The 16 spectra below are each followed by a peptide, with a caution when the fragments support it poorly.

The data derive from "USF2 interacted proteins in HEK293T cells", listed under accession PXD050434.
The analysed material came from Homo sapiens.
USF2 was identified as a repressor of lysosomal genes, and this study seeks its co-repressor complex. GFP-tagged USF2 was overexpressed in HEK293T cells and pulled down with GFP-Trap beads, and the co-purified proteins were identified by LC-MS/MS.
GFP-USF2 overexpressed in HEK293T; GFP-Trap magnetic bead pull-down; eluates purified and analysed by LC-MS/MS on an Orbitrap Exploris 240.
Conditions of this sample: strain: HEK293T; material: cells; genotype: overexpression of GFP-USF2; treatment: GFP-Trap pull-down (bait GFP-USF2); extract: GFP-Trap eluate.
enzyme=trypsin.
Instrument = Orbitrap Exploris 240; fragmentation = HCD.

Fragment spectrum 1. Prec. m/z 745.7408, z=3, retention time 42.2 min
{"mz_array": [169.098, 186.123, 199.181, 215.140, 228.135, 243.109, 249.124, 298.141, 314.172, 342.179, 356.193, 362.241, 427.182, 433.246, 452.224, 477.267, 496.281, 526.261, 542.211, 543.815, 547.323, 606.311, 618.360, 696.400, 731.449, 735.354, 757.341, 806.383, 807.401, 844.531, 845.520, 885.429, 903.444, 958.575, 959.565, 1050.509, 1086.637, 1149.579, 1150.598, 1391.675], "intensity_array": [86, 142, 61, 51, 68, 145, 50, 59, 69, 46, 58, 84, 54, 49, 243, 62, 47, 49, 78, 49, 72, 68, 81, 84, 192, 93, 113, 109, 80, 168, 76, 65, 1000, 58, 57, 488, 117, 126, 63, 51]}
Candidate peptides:
1) GKTFLALINQVFPAEEDSKK, 0.99
Share of listed intensity explained: 84%
Peak annotations: b2-NH3 = 169.10, b2 = 186.12, IN internal = 228.14, NQ internal = 243.11, TF internal = 249.12, PAE internal = 298.14, NQV internal = 342.18, INQ internal = 356.19, y3 = 362.24, PAEE internal = 427.18, TFLA internal = 433.25, y8++ = 452.22, y4 = 477.27, PAEED internal = 542.21, b10++ = 543.82, b5 = 547.32, y5 = 606.31, b6 = 618.36, b7 = 731.45, y6 = 735.35, y7 = 806.38, b8 = 844.53, y8-H2O = 885.43, y8 = 903.44, b9 = 958.58, y9 = 1050.51, b10 = 1086.64, y10 = 1149.58, y12 = 1391.68

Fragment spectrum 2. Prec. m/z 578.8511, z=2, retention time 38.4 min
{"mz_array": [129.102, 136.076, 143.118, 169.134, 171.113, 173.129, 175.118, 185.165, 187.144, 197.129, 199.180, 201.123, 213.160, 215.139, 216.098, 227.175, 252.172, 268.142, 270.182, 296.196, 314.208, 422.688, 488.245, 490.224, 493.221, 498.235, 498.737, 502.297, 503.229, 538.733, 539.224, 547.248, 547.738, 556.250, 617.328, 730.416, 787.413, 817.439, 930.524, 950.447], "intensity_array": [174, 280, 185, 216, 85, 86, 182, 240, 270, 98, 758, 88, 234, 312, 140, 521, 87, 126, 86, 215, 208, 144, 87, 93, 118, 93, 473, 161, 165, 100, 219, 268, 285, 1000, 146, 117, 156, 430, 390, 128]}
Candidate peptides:
1) ILLSLDGNLAK, 0.99
Share of listed intensity explained: 33%
Peak annotations: y1-H2O = 129.10, a2 = 199.18, y2-NH3 = 201.12, b2 = 227.18, y3-NH3 = 314.21, y5 = 502.30, y6 = 617.33, y7 = 730.42, y8 = 817.44, y9 = 930.52

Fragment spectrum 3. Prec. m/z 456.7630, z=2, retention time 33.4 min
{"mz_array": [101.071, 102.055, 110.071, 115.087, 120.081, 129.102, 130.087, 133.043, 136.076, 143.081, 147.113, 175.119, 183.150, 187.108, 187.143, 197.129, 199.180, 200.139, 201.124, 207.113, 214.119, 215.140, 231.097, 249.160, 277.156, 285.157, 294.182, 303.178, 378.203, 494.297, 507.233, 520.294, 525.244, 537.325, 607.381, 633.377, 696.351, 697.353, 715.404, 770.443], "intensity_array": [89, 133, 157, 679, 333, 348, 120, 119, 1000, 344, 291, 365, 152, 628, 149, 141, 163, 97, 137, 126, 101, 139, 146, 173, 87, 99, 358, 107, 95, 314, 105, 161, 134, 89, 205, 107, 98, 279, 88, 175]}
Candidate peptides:
1) AAYLTVFK, 0.99
Share of listed intensity explained: 57%
Peak annotations: a2 = 115.09, imm F = 120.08, y1-H2O = 129.10, y1-NH3 = 130.09, imm Y = 136.08, b2 = 143.08, y1 = 147.11, LT-CO internal = 187.14, LT-H2O internal = 197.13, TV internal = 201.12, LT internal = 215.14, y2-NH3 = 277.16, y2 = 294.18, YLT internal = 378.20, y4 = 494.30, y5 = 607.38, y6 = 770.44

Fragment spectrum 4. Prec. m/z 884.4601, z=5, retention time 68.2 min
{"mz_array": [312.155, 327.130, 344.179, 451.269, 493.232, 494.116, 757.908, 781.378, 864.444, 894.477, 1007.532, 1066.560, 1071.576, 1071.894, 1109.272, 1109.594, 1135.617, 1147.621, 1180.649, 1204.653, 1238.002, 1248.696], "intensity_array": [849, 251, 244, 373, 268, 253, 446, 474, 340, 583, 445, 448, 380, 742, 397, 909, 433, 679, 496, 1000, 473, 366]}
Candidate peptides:
1) DTIYSEVATLISQNESRPHFLIELFHELQLLNTDYLR, 0.90
Share of listed intensity explained: 51%
Peak annotations: b3-H2O = 312.16, y3 = 451.27, b4 = 493.23, y12++ = 757.91, y6 = 781.38, y7 = 894.48, y8 = 1007.53, y26+++ = 1071.58, y27+++ = 1109.27, y9 = 1135.62, y29+++ = 1180.65, y10 = 1248.70

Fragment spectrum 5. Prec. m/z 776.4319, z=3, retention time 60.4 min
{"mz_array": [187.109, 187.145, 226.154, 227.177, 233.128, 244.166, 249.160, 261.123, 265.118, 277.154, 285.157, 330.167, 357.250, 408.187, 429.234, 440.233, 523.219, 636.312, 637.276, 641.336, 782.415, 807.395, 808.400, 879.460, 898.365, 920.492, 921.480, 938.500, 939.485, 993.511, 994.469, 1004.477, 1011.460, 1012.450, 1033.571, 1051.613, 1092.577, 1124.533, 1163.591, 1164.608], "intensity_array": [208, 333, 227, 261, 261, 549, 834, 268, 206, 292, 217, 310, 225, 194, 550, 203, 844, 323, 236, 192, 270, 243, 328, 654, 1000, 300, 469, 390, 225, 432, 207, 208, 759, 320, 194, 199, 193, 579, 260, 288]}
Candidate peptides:
1) IYTYVANILIAVNPYFDIPK, 0.90
Share of listed intensity explained: 57%
Peak annotations: y2-H2O = 226.15, IL internal = 227.18, PY-CO internal = 233.13, y2 = 244.17, a2 = 249.16, PY internal = 261.12, YT internal = 265.12, b2 = 277.15, VAN internal = 285.16, y3 = 357.25, y7++ = 440.23, PYFD internal = 523.22, y6 = 782.42, b7-H2O = 807.40, b7-NH3 = 808.40, y7 = 879.46, b8-H2O = 920.49, b8-NH3 = 921.48, b8 = 938.50, y8 = 993.51, b9-H2O = 1033.57, y9 = 1092.58, y10 = 1163.59

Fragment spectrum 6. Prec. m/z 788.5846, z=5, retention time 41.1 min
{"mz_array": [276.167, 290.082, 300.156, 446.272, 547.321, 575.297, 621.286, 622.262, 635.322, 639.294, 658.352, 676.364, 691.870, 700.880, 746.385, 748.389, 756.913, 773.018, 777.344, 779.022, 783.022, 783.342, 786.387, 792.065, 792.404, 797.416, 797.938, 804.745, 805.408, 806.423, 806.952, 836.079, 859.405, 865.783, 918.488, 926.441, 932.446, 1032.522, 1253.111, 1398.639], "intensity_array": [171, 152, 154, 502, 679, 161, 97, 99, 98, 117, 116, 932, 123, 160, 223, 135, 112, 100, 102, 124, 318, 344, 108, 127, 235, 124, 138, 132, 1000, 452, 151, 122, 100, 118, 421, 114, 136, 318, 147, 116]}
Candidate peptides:
1) QMELHPDKPPILLVAGKDDMEM[Oxidation]C[Carbamidomethyl]ELNLEETGLTR, 0.50
2) QMELHPDKPPILLVAGKDDM[Oxidation]EMC[Carbamidomethyl]ELNLEETGLTR, 0.40
Too few site-determining ions to place the modification firmly.
Peak annotations for the first candidate: y2 = 276.17, C[Carbamidomethyl]E internal = 290.08, y4 = 446.27, y5 = 547.32, b5-H2O = 621.29, b5-NH3 = 622.26, b11-NH3++ = 635.32, b5 = 639.29, y6-H2O = 658.35, y6 = 676.36, b12-NH3++ = 691.87, b13++ = 756.91, b14-NH3++ = 797.94, y7 = 805.41, y8 = 918.49, y9 = 1032.52, b22++ = 1253.11

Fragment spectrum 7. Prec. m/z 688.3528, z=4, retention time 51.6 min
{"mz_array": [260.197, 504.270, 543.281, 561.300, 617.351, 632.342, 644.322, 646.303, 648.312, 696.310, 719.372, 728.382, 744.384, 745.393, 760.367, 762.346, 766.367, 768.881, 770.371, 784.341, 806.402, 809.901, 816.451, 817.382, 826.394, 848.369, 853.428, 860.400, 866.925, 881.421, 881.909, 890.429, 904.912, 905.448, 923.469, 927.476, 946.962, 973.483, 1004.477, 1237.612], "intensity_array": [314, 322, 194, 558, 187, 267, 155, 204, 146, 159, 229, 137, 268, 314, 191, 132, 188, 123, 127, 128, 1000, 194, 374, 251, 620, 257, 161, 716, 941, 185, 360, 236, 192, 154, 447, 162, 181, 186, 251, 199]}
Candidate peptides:
1) YRMPFAWTAIHLMNIVSSAGSLER, 0.90
Share of listed intensity explained: 42%
Peak annotations: y4 = 504.27, y5-H2O = 543.28, y5 = 561.30, y6 = 632.34, y7 = 719.37, b12++ = 744.38, b6 = 766.37, y8 = 806.40, b13++ = 809.90, b14++ = 866.93, b15++ = 923.47, b10 = 1237.61

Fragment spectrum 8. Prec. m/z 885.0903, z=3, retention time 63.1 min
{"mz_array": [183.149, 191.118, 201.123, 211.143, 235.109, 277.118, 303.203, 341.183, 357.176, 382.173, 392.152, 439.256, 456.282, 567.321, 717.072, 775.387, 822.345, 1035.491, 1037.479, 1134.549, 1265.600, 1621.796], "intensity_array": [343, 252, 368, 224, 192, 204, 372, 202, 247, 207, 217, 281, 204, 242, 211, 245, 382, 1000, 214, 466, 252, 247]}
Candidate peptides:
1) FEDWLMPILDQMVMEQNTEGVK, 0.90
Share of listed intensity explained: 64%
Peak annotations: PI-CO internal = 183.15, PI internal = 211.14, b2 = 277.12, y3 = 303.20, LDQ internal = 357.18, b3 = 392.15, PILD internal = 439.26, y7 = 775.39, b6 = 822.35, y9 = 1035.49, y10 = 1134.55, y11 = 1265.60

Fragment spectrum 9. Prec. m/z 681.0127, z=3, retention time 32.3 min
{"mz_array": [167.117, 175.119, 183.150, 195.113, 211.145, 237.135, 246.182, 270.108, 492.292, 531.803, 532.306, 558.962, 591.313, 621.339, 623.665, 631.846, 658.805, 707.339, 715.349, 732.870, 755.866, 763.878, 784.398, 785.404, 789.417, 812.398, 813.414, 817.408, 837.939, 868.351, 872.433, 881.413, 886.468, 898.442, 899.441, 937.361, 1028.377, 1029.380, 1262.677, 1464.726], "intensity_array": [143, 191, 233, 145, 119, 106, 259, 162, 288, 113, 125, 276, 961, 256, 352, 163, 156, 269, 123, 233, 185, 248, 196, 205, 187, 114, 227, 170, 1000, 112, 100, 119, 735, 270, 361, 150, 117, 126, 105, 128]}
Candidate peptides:
1) GDPPPISDAEFRPSSEIVK, 0.90
Share of listed intensity explained: 50%
Peak annotations: y2 = 246.18, b3 = 270.11, y9++ = 531.80, y9++ isotope = 532.31, y16+++ = 591.31, y17+++ = 623.67, y11++ = 631.85, y13++ = 732.87, y14++ = 789.42, y15++ = 837.94, y16++ = 886.47, b17++ = 898.44, y11 = 1262.68, y13 = 1464.73

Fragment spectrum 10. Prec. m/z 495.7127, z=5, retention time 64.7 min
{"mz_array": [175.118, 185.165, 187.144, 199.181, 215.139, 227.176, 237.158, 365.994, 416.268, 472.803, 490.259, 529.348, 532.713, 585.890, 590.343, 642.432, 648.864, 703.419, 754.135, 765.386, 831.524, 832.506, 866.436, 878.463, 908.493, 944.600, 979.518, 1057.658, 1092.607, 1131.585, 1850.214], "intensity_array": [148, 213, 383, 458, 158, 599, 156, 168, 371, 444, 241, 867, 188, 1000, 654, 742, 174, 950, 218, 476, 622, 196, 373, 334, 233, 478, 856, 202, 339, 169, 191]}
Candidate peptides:
1) LTGDLSHLAAIVILLLKIWKTR, 0.99
Share of listed intensity explained: 77%
Peak annotations: y1 = 175.12, a2 = 187.14, IL-CO internal = 199.18, b2 = 215.14, IL internal = 227.18, y6++ = 416.27, y7++ = 472.80, b10++ = 490.26, y8++ = 529.35, y9++ = 585.89, y4 = 590.34, y10++ = 642.43, y5 = 703.42, y20+++ = 754.14, y6 = 831.52, b9 = 908.49, y7 = 944.60, b10 = 979.52, b11 = 1092.61

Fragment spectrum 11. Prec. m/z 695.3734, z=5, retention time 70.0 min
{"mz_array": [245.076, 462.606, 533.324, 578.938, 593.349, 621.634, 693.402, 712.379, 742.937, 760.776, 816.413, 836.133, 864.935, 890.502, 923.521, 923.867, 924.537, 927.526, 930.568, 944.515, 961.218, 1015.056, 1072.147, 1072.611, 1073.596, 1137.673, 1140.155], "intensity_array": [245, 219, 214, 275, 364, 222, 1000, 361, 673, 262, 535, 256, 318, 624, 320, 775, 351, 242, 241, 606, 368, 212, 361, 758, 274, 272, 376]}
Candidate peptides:
1) MTDDELVYNIHLAVNFLVSLLKKNWQNVR, 0.90
Share of listed intensity explained: 59%
Peak annotations: DE internal = 245.08, y11+++ = 462.61, y13+++ = 533.32, y9++ = 593.35, y11++ = 693.40, y12++ = 742.94, y6 = 816.41, y22+++ = 890.50, y23+++ = 923.52, y7 = 944.52, y24+++ = 961.22, y8 = 1072.61, y19++ = 1140.16

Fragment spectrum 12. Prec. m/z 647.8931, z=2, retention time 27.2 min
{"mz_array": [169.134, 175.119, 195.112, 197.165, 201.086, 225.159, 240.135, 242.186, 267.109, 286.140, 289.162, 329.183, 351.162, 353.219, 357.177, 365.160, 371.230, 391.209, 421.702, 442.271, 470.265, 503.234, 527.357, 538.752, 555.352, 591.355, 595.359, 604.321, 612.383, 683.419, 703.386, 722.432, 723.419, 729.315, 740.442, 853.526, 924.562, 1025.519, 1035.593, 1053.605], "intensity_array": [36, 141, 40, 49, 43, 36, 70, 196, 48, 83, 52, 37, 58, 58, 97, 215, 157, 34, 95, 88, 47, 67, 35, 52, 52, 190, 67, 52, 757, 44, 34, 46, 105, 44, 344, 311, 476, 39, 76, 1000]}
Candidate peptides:
1) LKEALQPLINR, 0.99
Share of listed intensity explained: 77%
Peak annotations: y1 = 175.12, EA internal = 201.09, b2-NH3 = 225.16, b2 = 242.19, y2 = 289.16, KEA internal = 329.18, b3-H2O = 353.22, b3 = 371.23, b4 = 442.27, a5 = 527.36, b5 = 555.35, y10++ = 591.36, y5-NH3 = 595.36, y5 = 612.38, y6-NH3 = 723.42, y6 = 740.44, y7 = 853.53, y8 = 924.56, y9-H2O = 1035.59, y9 = 1053.61

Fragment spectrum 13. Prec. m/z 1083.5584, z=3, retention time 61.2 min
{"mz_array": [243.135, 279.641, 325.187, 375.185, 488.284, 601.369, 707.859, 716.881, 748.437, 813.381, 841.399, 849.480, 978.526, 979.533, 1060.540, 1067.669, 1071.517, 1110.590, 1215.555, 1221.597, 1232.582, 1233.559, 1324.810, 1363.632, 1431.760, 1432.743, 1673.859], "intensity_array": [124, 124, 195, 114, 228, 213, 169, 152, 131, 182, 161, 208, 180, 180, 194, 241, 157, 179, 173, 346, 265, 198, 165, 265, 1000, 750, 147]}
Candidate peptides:
1) TSLLDNM[Oxidation]IGVGDMVLLEPLNEETFINNLK, 0.85
Share of listed intensity explained: 62%
Peak annotations: LE internal = 243.14, PLN internal = 325.19, y4 = 488.28, y5 = 601.37, y12-NH3++ = 707.86, y6 = 748.44, y7 = 849.48, y8 = 978.53, y8 isotope = 979.53, b10 = 1060.54, b12-NH3 = 1215.56, y10 = 1221.60, b12 = 1232.58, b13 = 1363.63, y12 = 1431.76, y14 = 1673.86

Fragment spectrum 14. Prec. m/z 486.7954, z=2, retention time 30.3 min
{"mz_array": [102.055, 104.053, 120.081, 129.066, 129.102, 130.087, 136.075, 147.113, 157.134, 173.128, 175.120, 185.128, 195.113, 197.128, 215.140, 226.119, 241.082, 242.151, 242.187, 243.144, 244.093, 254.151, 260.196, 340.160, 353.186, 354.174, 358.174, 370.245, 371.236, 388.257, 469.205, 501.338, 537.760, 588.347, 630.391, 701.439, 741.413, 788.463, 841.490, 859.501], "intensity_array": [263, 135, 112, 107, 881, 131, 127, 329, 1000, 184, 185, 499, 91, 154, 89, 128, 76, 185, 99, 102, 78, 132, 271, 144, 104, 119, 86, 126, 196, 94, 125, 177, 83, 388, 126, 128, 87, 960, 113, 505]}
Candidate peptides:
1) IASLSNIVR, 0.99
Share of listed intensity explained: 44%
Peak annotations: a2 = 157.13, y1 = 175.12, b2 = 185.13, b3-H2O = 254.15, y3-NH3 = 370.25, y5 = 588.35, y7 = 788.46, y8-H2O = 841.49, y8 = 859.50

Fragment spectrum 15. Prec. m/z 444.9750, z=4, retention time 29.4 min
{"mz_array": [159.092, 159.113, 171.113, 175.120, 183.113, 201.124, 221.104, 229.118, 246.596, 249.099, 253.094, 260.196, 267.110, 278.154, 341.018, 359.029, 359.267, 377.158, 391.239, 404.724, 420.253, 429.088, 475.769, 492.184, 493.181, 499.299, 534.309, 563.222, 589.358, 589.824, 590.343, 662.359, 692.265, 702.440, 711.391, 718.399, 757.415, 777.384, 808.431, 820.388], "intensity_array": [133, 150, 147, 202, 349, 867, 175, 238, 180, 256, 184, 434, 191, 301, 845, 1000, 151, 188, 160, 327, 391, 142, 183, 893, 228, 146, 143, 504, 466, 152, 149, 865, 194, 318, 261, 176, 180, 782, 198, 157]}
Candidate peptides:
1) EQHDAEVEHLTEVLK, 0.90
Share of listed intensity explained: 32%
Peak annotations: b4-H2O++ = 246.60, y2 = 260.20, y3 = 359.27, b3-H2O = 377.16, y7++ = 420.25, y8-H2O++ = 475.77, b4-H2O = 492.18, y9++ = 534.31, b5-H2O = 563.22, y5 = 589.36, y10-H2O++ = 589.82, b6-H2O = 692.27, y6 = 702.44

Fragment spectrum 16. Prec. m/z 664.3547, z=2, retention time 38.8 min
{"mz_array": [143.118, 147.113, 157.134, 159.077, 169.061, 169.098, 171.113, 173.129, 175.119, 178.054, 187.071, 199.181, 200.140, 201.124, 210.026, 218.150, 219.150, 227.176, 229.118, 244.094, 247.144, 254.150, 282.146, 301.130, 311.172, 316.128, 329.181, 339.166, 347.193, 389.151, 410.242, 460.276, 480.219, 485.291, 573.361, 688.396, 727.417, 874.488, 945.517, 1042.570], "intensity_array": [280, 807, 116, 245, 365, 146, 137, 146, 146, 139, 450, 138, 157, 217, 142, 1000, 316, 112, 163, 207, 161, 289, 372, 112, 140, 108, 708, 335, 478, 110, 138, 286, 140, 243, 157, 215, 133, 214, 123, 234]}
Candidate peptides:
1) DAVPAFIEPNVR, 0.99
Share of listed intensity explained: 23%
Peak annotations: a2 = 159.08, b2-H2O = 169.06, y1 = 175.12, b2 = 187.07, PNV internal = 311.17, y4 = 485.29, y6 = 727.42, y7 = 874.49, y8 = 945.52, y9 = 1042.57